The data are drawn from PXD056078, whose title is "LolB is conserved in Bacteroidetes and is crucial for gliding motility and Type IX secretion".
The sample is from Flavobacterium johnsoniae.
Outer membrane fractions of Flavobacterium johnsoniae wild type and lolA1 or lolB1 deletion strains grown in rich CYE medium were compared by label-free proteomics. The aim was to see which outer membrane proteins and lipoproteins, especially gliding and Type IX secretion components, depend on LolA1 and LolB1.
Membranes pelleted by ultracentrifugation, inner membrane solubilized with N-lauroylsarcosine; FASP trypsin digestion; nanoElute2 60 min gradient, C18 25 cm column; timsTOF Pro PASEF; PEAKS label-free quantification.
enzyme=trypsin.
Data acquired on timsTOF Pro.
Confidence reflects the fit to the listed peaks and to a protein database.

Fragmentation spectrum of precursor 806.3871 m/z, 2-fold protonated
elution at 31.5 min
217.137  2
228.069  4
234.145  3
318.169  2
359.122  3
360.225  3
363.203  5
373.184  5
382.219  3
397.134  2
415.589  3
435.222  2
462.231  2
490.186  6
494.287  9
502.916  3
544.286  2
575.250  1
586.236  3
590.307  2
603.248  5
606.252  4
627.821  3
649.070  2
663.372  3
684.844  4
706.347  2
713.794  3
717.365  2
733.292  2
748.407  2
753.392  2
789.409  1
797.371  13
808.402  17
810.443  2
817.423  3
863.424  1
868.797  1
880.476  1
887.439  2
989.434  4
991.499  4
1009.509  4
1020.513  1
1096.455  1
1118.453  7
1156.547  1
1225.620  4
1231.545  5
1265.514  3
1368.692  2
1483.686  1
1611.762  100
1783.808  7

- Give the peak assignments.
  234.145 = y2 +SK; 880.476 = y7; 1009.509 = y8 +E; 1368.692 = y11 +DML; 684.844 = y11²⁺; 359.122 = b3 +END; 603.248 = b5 +ML; 989.434 = b8 +EKE; 1118.453 = b9 +E; 1231.545 = b10 +I; 363.203 = y3-H2O; 991.499 = y8-H2O; 575.250 = a5; 797.371 = precursor-H2O²⁺; 1611.762 = precursor

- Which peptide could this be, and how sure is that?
  ENDMLEKEEIFSK - high, 99%

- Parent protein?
  DNA-binding protein (SAMN05444388_10662, A0A1M5PUZ5), residues 8 to 20 (shared; other genes: 1).

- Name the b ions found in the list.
  b3, b5, b8, b9 and b10.

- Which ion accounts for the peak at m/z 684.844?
  It is y11²⁺ at m/z 684.844: the last 11 residues (DMLEKEEIFSK), charge 2+.

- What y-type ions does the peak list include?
  y2, y7, y8 and y11.